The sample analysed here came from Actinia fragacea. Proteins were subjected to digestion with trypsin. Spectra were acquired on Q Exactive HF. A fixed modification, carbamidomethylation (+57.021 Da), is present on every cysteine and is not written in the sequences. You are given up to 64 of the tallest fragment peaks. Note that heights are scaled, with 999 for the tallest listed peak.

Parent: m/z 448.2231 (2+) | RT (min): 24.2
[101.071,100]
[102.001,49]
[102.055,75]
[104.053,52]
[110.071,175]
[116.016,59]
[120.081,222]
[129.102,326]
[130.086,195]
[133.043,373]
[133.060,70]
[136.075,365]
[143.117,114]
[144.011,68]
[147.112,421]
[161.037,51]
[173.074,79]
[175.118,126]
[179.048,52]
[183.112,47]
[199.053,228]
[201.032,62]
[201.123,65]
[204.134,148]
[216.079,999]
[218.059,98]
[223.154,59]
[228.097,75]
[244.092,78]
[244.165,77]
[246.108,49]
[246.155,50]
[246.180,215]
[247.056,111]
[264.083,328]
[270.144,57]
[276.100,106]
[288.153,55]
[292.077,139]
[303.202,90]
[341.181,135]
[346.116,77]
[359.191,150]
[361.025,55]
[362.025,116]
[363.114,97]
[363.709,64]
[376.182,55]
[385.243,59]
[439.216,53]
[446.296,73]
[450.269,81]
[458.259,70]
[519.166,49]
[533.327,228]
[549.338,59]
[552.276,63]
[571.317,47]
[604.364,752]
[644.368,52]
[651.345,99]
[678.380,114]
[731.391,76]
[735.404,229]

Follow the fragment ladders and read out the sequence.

The precursor appears at m/z 448.2231 with charge 2+; its neutral mass is 894.432 Da.

y ions in order from the C-terminus, measured from water plus a proton (19.018):
y1 147.112: +128.094 = K
y2 246.180: +99.068 = V
y4 446.296: +200.116 = possibly L/I + S, or T + V
y5 533.327: +87.031 = S
y6 604.364: +71.037 = A
y7 735.404: +131.040 = M
Going from the last y ion to the whole peptide (MH+): 160.03 = C(+57.02)

Take a proton (1.007) as the start and read the b series from the N-terminus:
b2 292.077: +291.070 = possibly C(+57.02) + M
b3 363.114: +71.037 = A

Combined: CMAS[gap 200.116]VK. These steps give only the mass of each gap.

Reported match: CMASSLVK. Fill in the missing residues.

- SL: calculated 200.116, observed 200.116
The peptide's calculated mass is 894.430 Da.

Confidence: near certain
Fragment assignments: y1 at 147.112; y2 at 246.180; y4 at 446.296; y5 at 533.327; y6 at 604.364; y7 at 735.404; b2 at 292.077; b3 at 363.114; y1-H2O at 129.102; y1-NH3 at 130.086; b5-H2O at 519.166; a1 at 133.043; a2 at 264.083; prec-H2O++ at 439.216; int(ASS-H2O) at 228.097; int(ASS) at 246.108; int(SSL-H2O) at 270.144; int(SSL) at 288.153; int(ASSL) at 359.191; immonium M at 104.053